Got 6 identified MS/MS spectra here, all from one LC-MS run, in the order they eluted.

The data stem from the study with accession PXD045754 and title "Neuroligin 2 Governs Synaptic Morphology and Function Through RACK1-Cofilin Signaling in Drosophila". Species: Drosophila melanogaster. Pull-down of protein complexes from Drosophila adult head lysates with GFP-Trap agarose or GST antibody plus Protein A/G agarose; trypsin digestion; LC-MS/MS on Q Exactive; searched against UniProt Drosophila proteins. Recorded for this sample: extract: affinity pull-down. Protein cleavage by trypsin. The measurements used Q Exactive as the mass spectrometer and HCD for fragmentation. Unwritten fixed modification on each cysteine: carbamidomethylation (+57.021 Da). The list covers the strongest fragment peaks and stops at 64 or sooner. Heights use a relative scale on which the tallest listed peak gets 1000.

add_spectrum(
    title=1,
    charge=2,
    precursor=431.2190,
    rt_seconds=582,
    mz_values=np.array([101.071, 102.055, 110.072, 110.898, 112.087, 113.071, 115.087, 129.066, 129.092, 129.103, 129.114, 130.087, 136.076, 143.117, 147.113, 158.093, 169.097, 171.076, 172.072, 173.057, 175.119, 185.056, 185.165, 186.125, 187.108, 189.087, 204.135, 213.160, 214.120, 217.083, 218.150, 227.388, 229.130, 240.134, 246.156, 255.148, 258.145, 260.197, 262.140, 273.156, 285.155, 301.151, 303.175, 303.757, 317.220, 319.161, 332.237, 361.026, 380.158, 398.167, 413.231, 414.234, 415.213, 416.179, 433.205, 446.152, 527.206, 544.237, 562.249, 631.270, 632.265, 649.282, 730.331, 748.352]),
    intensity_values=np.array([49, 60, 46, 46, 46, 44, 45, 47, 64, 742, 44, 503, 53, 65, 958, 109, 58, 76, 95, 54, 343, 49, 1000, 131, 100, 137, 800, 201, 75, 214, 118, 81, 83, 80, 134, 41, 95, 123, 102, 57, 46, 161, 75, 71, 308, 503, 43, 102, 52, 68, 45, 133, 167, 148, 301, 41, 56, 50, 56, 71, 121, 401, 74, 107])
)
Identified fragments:
| m/z | ion |
|---|---|
| 147.113 | y1 +K |
| 204.135 | y2 +G |
| 319.161 | y3 +N[+0.9840] |
| 433.205 | y4 +N |
| 562.249 | y5 +E |
| 649.282 | y6 +S |
| 748.352 | y7 +V |
| 213.160 | b2 +IV |
| 129.103 | y1-H2O |
| 130.087 | y1-NH3 |
| 186.125 | y2-H2O |
| 187.108 | y2-NH3 |
| 301.151 | y3-H2O |
| 416.179 | y4-NH3 |
| 544.237 | y5-H2O |
| 631.270 | y6-H2O |
| 730.331 | y7-H2O |
| 185.165 | a2 |
| 173.057 | N[+0.9840]G internal |
| 189.087 | SE-CO internal |
| 217.083 | SE internal |
| 446.152 | SENN[+0.9840] internal |
| 102.055 | E immonium |
Top candidate: IVSENN[+0.9840]GK
How sure: near certain
Other candidates: none in contention

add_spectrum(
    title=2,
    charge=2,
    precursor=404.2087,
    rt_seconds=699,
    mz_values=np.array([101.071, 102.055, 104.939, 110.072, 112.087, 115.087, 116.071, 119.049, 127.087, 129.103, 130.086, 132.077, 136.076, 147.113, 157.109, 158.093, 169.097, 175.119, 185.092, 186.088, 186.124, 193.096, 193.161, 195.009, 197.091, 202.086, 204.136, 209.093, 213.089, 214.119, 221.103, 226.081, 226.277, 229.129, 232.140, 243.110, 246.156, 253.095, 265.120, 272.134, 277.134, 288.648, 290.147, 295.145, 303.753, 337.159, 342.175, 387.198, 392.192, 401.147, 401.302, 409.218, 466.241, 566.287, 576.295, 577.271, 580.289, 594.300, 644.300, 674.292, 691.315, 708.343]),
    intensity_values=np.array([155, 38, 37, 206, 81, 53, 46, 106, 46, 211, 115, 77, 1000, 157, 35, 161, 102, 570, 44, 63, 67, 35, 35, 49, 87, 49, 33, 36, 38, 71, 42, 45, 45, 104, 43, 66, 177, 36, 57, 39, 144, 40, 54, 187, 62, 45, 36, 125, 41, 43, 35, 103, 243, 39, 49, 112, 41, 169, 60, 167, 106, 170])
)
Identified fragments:
| m/z | ion |
|---|---|
| 175.119 | y1 +R |
| 246.156 | y2 +A |
| 409.218 | y3 +Y |
| 466.241 | y4 +G |
| 594.300 | y5 +Q |
| 708.343 | y6 +N |
| 214.119 | b2 +VN |
| 342.175 | b3 +Q |
| 157.109 | y1-H2O |
| 158.093 | y1-NH3 |
| 229.129 | y2-NH3 |
| 392.192 | y3-NH3 |
| 577.271 | y5-NH3 |
| 691.315 | y6-NH3 |
| 197.091 | b2-NH3 |
| 186.124 | a2 |
| 186.088 | QG internal |
| 243.110 | NQ internal |
| 101.071 | Q immonium |
| 112.087 | R-NH3 immonium |
| 136.076 | Y immonium |
Top candidate: VNQGYAR
How sure: near certain
Other candidates: none in contention
Source protein: PDZ and LIM domain protein Zasp (Zasp52, A1ZA47); Species: Drosophila melanogaster

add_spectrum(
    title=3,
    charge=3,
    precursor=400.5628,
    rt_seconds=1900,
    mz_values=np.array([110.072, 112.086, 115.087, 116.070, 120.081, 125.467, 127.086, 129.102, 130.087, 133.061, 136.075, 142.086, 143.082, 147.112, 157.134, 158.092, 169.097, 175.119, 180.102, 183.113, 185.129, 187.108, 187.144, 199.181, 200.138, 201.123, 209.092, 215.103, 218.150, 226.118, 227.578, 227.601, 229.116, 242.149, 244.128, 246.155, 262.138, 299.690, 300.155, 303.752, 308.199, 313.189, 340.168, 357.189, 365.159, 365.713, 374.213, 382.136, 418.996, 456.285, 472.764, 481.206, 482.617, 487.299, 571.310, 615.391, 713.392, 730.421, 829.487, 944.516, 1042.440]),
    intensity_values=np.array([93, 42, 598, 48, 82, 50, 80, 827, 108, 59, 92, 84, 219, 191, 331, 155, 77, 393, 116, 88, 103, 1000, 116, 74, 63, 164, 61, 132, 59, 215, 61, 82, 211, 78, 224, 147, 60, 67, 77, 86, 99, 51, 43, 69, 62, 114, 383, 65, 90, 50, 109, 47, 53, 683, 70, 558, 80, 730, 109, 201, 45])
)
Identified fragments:
| m/z | ion |
|---|---|
| 175.119 | y1 +R |
| 246.155 | y2 +A |
| 374.213 | y3 +Q |
| 487.299 | y4 +I |
| 615.391 | y5 +K |
| 308.199 | y5^2 |
| 730.421 | y6 +D |
| 365.713 | y6^2 |
| 829.487 | y7 +V |
| 944.516 | y8 +D |
| 472.764 | y8^2 |
| 143.082 | b2 +AA |
| 158.092 | y1-NH3 |
| 299.690 | y5-NH3^2 |
| 115.087 | a2 |
| 157.134 | AI-CO internal |
| 185.129 | AI internal |
| 187.108 | DV-CO internal |
| 201.123 | ID-CO internal |
| 215.103 | DV internal |
| 229.116 | ID internal |
| 242.149 | IQ internal |
| 244.128 | DK internal |
| 300.155 | AID internal |
| 313.189 | IQA internal |
| 456.285 | VDKI internal |
| 112.086 | R-NH3 immonium |
Top candidate: AAIDVDKIQAR
How sure: near certain
Other candidates: none in contention
Source protein: Muscle LIM protein Mlp84B (Mlp84B, Q24400); Species: Drosophila melanogaster

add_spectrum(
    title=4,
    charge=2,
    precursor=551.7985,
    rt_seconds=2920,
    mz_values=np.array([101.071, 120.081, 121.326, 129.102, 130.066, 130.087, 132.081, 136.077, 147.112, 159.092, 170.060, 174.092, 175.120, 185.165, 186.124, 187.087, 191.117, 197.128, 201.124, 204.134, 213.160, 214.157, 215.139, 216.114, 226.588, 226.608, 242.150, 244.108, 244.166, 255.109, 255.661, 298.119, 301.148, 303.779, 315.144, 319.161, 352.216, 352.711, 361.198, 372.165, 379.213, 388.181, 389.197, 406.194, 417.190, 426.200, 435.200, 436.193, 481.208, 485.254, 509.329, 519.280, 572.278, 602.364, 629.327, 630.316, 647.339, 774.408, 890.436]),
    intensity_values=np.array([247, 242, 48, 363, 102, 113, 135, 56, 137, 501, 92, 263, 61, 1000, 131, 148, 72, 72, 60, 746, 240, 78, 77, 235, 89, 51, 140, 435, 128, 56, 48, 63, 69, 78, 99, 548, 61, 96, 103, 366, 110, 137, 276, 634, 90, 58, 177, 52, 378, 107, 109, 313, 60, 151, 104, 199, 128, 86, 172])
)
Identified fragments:
| m/z | ion |
|---|---|
| 147.112 | y1 +K |
| 204.134 | y2 +G |
| 319.161 | y3 +N[+0.9840] |
| 406.194 | y4 +S |
| 519.280 | y5 +L |
| 647.339 | y6 +Q |
| 890.436 | y8 +GW |
| 213.160 | b2 +VL |
| 129.102 | y1-H2O |
| 130.087 | y1-NH3 |
| 186.124 | y2-H2O |
| 301.148 | y3-H2O |
| 388.181 | y4-H2O |
| 629.327 | y6-H2O |
| 630.316 | y6-NH3 |
| 185.165 | a2 |
| 201.124 | LS internal |
| 214.157 | QL-CO internal |
| 216.114 | GW-CO internal |
| 242.150 | QL internal |
| 244.108 | GW internal |
| 315.144 | WQ internal |
| 372.165 | GWQ internal |
| 485.254 | LGWQ internal |
| 101.071 | Q immonium |
| 159.092 | W immonium |
Top candidate: VLGWQLSN[+0.9840]GK
How sure: near certain
Other candidates: none in contention

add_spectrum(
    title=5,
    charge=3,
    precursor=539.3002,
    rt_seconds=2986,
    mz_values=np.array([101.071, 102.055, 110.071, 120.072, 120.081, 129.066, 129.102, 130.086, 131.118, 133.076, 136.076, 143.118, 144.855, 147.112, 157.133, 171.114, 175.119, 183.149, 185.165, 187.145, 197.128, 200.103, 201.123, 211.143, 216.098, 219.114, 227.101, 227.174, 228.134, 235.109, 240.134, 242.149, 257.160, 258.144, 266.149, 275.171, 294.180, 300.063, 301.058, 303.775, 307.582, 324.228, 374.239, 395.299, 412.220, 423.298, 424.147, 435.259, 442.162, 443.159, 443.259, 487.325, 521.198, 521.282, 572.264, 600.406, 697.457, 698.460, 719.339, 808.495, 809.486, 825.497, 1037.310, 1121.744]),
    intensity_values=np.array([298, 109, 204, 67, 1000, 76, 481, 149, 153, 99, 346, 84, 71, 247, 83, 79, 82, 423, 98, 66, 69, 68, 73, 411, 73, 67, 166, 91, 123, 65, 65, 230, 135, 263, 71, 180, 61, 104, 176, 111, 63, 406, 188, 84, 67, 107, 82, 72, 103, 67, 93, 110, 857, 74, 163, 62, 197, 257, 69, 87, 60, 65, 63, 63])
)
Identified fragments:
| m/z | ion |
|---|---|
| 147.112 | y1 +K |
| 275.171 | y2 +Q |
| 374.239 | y3 +V |
| 487.325 | y4 +L |
| 600.406 | y5 +L |
| 697.457 | y6 +P |
| 242.149 | b2 +LQ |
| 572.264 | b6 |
| 719.339 | b7 +F |
| 129.102 | y1-H2O |
| 130.086 | y1-NH3 |
| 257.160 | y2-H2O |
| 258.144 | y2-NH3 |
| 808.495 | y7-NH3 |
| 216.098 | GGT internal |
| 324.228 | PLL internal |
| 423.298 | PLLV internal |
| 101.071 | Q immonium |
| 120.081 | F immonium |
| 698.460 | y6 M+1 |
Top candidate: LQGGTDFAQPLLVQK via the M+1 peak
How sure: near certain
Other candidates: none in contention
Source protein: PDZ and LIM domain protein Zasp (Zasp52, A1ZA47); Species: Drosophila melanogaster

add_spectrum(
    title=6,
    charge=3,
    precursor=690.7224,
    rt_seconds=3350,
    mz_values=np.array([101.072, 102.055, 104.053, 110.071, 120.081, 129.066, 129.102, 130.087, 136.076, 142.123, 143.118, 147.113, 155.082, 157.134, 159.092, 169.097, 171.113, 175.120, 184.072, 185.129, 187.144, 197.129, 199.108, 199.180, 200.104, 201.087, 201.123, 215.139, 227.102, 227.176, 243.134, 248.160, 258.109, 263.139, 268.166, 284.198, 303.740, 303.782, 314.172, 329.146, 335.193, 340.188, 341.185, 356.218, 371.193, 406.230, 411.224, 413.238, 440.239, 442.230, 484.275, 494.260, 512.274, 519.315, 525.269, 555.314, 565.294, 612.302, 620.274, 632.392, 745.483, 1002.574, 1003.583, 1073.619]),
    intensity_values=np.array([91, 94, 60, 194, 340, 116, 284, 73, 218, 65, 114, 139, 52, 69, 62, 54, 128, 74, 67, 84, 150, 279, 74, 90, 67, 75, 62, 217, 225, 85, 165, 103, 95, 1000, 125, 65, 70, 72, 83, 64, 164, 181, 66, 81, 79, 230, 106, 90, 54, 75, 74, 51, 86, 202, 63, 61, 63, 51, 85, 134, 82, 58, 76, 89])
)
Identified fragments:
| m/z | ion |
|---|---|
| 147.113 | y1 +K |
| 248.160 | y2 +T |
| 335.193 | y3 +S |
| 406.230 | y4 +A |
| 519.315 | y5 +L |
| 632.392 | y6 +L |
| 745.483 | y7 +L |
| 1002.574 | y10 +GAE |
| 1073.619 | y11 +A |
| 215.139 | b2 +IT |
| 512.274 | b5 +APE |
| 129.102 | y1-H2O |
| 130.087 | y1-NH3 |
| 159.092 | y3-H2O^2 |
| 197.129 | b2-H2O |
| 268.166 | b3-H2O |
| 494.260 | b5-H2O |
| 187.144 | a2 |
| 484.275 | a5 |
| 200.104 | AGA internal |
| 258.109 | GAE internal |
| 314.172 | ELA internal |
| 329.146 | AGAE internal |
| 340.188 | PEL internal |
| 356.218 | ELL internal |
| 371.193 | GAEL internal |
| 411.224 | APEL internal |
| 525.269 | PELAN internal |
| 612.302 | PELANS internal |
| 102.055 | E immonium |
| 1003.583 | y10 M+1 |
Top candidate: ITAPELANSVAGAELLLASTK via the M+1 peak
How sure: near certain
Other candidates: none in contention
Source protein: Karst, isoform E (kst, A8JNJ6); Species: Drosophila melanogaster